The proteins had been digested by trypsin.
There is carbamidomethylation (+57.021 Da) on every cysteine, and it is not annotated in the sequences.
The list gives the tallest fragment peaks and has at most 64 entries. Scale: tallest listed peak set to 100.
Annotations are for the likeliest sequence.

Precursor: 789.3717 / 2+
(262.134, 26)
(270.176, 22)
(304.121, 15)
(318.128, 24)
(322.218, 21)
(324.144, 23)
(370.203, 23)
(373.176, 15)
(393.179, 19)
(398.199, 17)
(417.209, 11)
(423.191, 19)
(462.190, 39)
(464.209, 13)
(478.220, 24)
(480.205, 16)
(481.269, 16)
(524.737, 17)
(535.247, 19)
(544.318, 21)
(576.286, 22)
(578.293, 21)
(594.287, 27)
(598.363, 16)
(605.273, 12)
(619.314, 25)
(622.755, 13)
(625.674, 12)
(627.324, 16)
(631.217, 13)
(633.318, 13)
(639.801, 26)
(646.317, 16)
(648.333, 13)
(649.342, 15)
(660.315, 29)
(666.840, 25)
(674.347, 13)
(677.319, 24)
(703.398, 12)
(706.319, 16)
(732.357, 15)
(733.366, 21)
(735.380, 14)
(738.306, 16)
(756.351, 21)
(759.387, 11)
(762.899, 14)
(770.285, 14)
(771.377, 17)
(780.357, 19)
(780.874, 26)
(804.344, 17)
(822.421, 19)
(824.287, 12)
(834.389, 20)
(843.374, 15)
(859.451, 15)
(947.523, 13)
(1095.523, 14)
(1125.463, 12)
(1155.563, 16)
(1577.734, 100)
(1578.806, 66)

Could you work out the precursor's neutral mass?
Evaluating 2 × (m/z − 1.00728) gives 1576.729 Da.

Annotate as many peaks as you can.
y2 262.134 | y3 393.179 | y4 464.209 | y6 648.333 | y7 735.380 | y11 1155.563 | y11 2+ 578.293 | b4 423.191 | b5 480.205 | b7 756.351 | b8 843.374 | b3-H2O 304.121 | b5-H2O 462.190 | p-H2O 2+ 780.357 | p-NH3 2+ 780.874 | p 1577.734

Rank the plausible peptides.
YTGTGYLSSALAMDK 99%